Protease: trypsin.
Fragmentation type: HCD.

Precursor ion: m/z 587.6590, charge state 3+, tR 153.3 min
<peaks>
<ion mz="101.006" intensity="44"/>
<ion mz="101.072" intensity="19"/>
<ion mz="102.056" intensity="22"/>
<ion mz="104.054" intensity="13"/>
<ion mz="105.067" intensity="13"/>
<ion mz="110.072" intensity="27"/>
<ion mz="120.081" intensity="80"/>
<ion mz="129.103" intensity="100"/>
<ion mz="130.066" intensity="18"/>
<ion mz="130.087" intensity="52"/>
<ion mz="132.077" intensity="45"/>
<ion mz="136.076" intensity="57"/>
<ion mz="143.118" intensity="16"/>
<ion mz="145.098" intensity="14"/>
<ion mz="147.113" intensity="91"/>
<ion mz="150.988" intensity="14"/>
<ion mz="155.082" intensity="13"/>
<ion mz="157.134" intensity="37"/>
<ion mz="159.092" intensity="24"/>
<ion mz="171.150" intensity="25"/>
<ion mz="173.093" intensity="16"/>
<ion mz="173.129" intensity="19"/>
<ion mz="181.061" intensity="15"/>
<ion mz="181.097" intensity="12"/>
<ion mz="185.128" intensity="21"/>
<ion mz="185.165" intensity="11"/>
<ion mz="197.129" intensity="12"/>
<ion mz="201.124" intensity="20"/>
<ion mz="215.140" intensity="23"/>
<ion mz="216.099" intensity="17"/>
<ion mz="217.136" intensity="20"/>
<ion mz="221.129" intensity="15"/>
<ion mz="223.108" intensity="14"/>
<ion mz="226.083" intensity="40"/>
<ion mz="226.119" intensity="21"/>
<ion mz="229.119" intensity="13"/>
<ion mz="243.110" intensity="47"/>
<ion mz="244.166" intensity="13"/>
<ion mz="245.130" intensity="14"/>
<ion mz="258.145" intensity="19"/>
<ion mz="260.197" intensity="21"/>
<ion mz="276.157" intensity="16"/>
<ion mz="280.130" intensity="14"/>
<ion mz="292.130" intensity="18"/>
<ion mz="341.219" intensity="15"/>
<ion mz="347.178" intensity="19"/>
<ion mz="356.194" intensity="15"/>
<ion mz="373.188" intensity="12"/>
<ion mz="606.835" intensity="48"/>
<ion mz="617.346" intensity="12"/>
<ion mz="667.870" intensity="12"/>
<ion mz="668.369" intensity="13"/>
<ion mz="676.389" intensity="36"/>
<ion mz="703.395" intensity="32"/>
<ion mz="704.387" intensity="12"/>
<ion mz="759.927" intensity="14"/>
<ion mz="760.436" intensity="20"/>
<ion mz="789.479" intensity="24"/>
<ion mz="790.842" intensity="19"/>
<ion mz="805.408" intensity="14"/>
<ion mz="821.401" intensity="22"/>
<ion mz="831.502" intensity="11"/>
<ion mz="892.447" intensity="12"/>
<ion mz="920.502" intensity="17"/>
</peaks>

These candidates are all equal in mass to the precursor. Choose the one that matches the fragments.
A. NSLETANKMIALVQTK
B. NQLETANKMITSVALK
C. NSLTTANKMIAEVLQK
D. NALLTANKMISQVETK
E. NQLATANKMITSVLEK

NQLATANKMITSVLEK, choice E.

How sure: confident, 99%
Annotated peaks:
147.113,y1
276.157,y2
676.389,y6
789.479,y7
920.502,y8
617.346,y11 2+
667.870,y12 2+
703.395,y13 2+
759.927,y14 2+
243.110,b2
356.194,b3
129.103,y1-H2O
130.087,y1-NH3
258.145,y2-H2O
130.066,y2-NH3 2+
226.083,b2-NH3
101.072,Q immonium
102.056,E immonium
104.054,M immonium
668.369,y12 2+ M+1